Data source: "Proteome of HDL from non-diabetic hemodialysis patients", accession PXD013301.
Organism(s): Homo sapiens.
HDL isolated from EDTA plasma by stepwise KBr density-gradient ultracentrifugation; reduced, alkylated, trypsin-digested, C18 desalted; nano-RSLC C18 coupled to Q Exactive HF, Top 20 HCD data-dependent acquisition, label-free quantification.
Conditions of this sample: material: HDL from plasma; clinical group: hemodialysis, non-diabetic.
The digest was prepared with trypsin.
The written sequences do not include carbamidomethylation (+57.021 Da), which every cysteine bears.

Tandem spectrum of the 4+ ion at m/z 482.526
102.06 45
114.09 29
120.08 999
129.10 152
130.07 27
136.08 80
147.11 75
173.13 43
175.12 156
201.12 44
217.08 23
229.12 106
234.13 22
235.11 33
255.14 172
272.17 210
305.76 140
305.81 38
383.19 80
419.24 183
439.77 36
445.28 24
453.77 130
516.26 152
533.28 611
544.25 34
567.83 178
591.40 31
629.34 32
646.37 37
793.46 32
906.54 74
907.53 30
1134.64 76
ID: VKHLIDSLIDFLNFPR 0.98
PTMs: none
Formula: C91H143N23O23
Monoisotopic mass: 1926.0727 Da
Share of listed intensity explained: 79%
Protein match: Apolipoprotein B-100 (APOB, P04114)
Organism: Homo sapiens
Neutral mass: 1926.075 Da
Order taken from the database: V1-I5, D6-S7, I9-D10
Peak assignments:
120.08 imm(F)
173.13 internal SL-CO
175.12 y1
201.12 internal SL
229.12 internal ID
255.14 y2-NH3
272.17 y2
419.24 y3
453.77 b8++
516.26 y4-NH3
533.28 y4
567.83 b10++
591.40 b5
629.34 y5-NH3
646.37 y5
793.46 b7
906.54 b8
1134.64 b10